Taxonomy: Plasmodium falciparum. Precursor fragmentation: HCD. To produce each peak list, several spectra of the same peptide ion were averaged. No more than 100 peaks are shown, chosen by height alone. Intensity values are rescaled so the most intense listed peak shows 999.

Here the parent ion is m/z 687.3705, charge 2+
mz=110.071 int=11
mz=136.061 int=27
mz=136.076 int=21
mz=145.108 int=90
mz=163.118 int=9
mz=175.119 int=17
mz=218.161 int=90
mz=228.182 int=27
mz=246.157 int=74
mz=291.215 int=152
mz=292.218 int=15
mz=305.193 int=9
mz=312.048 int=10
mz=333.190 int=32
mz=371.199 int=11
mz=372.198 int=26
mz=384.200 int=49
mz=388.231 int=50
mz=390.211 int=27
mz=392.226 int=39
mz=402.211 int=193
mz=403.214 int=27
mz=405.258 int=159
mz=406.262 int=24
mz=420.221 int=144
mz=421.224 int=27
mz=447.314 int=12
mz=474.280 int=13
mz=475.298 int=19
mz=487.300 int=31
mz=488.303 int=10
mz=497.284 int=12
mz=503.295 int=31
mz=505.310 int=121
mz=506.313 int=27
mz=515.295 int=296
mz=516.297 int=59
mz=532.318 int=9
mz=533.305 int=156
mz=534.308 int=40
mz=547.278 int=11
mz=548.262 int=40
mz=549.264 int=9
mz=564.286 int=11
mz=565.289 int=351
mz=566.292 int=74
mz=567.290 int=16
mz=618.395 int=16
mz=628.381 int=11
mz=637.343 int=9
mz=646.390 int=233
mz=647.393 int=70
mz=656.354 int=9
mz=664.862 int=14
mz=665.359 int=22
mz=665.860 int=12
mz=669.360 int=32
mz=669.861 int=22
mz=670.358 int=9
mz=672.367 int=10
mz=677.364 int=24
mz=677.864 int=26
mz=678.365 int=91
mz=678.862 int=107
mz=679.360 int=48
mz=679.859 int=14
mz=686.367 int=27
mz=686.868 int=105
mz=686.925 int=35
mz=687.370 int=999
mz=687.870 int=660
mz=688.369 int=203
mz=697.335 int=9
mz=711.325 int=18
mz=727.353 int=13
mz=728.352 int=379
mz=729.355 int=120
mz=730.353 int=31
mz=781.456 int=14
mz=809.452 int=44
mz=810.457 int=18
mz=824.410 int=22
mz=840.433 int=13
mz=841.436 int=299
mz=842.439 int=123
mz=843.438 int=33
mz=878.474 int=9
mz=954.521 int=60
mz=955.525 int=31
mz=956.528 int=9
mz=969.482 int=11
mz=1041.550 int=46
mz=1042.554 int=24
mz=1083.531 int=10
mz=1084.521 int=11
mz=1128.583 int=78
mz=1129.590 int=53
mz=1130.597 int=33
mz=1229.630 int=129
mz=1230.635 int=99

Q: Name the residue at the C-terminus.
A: Lysine (K).

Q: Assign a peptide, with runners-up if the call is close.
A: [+144.1021]-TSSILYC[+57.0215]NK[+144.1021] (confidence 0.99)

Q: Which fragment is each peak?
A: 291.215 y(1) +K[+144.1021], 405.258 y(2) +N, 565.289 y(3) +C[+57.0215], 728.352 y(4) +Y, 841.436 y(5) +L, 954.521 y(6) +I, 1041.550 y(7) +S, 1128.583 y(8) +S, 246.157 b(1) +[+144.1021]-T, 333.190 b(2) +S, 420.221 b(3) +S, 533.305 b(4) +I, 646.390 b(5) +L, 809.452 b(6) +Y, 969.482 b(7) +C[+57.0215], 1083.531 b(8) +N, 388.231 y(2)-NH3, 547.278 y(3)-H2O, 548.262 y(3)-NH3, 711.325 y(4)-NH3, 824.410 y(5)-NH3, 402.211 b(3)-H2O, 515.295 b(4)-H2O, 628.381 b(5)-H2O, 218.161 a(1), 305.193 a(2), 392.226 a(3), 505.310 a(4), 618.395 a(5), 781.456 a(6), 678.365 p-H2O++, 678.862 p-NH3++, 687.370 p++, 136.076 immonium Y, 145.108 tag ion, 292.218 y(1) isotope, 403.214 b(3)-H2O isotope, 406.262 y(2) isotope, 421.224 b(3) isotope, 506.313 a(4) isotope, 516.297 b(4)-H2O isotope, 534.308 b(4) isotope, 549.264 y(3)-NH3 isotope, 566.292 y(3) isotope, 567.290 y(3) 2nd isotope, 647.393 b(5) isotope, 679.360 p-NH3++ isotope, 679.859 p-NH3++ 2nd isotope, 687.870 p++ isotope, 688.369 p++ 2nd isotope, 729.355 y(4) isotope, 730.353 y(4) 2nd isotope, 810.457 b(6) isotope, 842.439 y(5) isotope, 843.438 y(5) 2nd isotope, 955.525 y(6) isotope, 956.528 y(6) 2nd isotope, 1042.554 y(7) isotope, 1084.521 b(8) isotope, 1129.590 y(8) isotope, 1130.597 y(8) 2nd isotope

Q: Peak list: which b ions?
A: b1, b2, b3, b4, b5, b6, b7 and b8.

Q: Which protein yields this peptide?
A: Plasmepsin V (PMV, Q8I6Z5), residues 149 to 157.

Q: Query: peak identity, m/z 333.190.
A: At m/z 333.190 the ion is b(2), which denotes the first 2 residues (TS), charge 1+.